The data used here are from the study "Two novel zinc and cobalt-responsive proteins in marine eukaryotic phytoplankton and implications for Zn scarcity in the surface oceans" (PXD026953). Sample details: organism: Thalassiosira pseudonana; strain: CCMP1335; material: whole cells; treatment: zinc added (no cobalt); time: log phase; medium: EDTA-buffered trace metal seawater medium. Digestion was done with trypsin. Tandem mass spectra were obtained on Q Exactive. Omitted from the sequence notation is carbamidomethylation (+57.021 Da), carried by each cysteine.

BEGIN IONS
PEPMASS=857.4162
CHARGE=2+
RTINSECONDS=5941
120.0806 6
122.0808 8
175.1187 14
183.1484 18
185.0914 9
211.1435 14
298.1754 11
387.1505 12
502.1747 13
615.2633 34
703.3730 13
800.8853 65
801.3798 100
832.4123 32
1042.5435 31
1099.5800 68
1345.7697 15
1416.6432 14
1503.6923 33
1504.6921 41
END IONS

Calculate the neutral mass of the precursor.
1712.818 Da, calculated as (m/z − 1.00728) × 2.

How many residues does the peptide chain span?
16 residues long.

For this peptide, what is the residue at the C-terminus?
The residue is arginine (R).

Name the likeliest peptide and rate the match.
{"LPSSDDGPIEQTALDR": "99%"}

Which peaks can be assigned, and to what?
y15++ 13C at 801.3798 | y10+ at 1099.5800 | y15++ at 800.8853 | y14+ 13C at 1504.6921 | b6+ at 615.2633 | y14+ at 1503.6923 | y7+ at 832.4123 | y9+ at 1042.5435 | a2+ at 183.1484 | b2+ at 211.1435 | y1+ at 175.1187 | y13+ at 1416.6432 | internal-PSSDD at 502.1747 | y6+ at 703.3730 | internal-PSSD at 387.1505 | b3+ at 298.1754 | internal-PS at 185.0914

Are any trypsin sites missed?
It has none.

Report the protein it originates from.
Chromate transporter (THAPSDRAFT_262849, B8C5S5, Thalassiosira pseudonana), residues 164 to 179.

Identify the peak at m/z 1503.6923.
m/z: 1503.6923 | Ion: y14+ | Description: the last 14 residues (SSDDGPIEQTALDR), charge 1+

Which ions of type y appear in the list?
y1, y6, y7, y9, y10, y13, y14 and y15.